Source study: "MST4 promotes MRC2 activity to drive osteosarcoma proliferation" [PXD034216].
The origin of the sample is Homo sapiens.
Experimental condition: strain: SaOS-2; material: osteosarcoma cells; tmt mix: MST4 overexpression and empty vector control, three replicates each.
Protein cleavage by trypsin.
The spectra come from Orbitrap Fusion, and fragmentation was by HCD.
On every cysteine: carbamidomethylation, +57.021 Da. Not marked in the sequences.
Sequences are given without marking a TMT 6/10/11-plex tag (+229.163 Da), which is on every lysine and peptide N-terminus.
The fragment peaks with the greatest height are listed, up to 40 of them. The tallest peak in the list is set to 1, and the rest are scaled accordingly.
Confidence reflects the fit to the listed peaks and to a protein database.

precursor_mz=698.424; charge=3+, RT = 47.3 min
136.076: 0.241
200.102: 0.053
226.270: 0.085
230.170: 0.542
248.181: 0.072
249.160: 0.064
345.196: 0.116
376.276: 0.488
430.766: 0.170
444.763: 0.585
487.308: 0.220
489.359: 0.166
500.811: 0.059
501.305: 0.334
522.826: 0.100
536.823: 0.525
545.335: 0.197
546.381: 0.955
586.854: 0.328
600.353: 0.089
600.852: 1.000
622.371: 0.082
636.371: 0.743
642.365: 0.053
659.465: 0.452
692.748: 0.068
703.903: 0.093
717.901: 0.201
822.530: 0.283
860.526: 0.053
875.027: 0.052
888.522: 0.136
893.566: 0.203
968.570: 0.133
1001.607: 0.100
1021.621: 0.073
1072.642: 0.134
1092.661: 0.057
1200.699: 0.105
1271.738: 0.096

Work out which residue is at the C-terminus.
K, lysine.

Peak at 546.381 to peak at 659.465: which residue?
A gap of 113.084 fits leucine or isoleucine (L/I), residue mass 113.084.

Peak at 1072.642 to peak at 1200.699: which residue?
Gap of 128.057 observed, consistent with residue mass 128.059 for glutamine (Q).

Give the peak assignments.
ion	m/z
y1+ +K	376.276
y2+ +L	489.359
y3+ +G	546.381
y4+ +I	659.465
y5+ +Y	822.530
y6+ +A	893.566
y7+ +Q	1021.621
y8+ +A	1092.661
b1+ +D	345.196
b4+ +KGE	888.522
b4++	444.763
b5+ +I	1001.607
b5++	501.305
b6+ +A	1072.642
b6++	536.823
b7+ +Q	1200.699
b7++	600.852
b8+ +A	1271.738
b8++	636.371
b9++ +Y	717.901
a4+	860.526
parent-NH3+++	692.748
int AQ	200.102
immonium Y	136.076
whole tag	230.170

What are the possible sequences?
DKGEIAQAYIGLK (prob. 99%)

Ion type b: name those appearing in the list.
b1, b4, b5, b6, b7, b8 and b9.

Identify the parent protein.
Unconventional myosin-Va (MYO5A, Q9Y4I1), residues 1304 to 1316.

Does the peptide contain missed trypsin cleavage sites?
It contains 1, located after K2.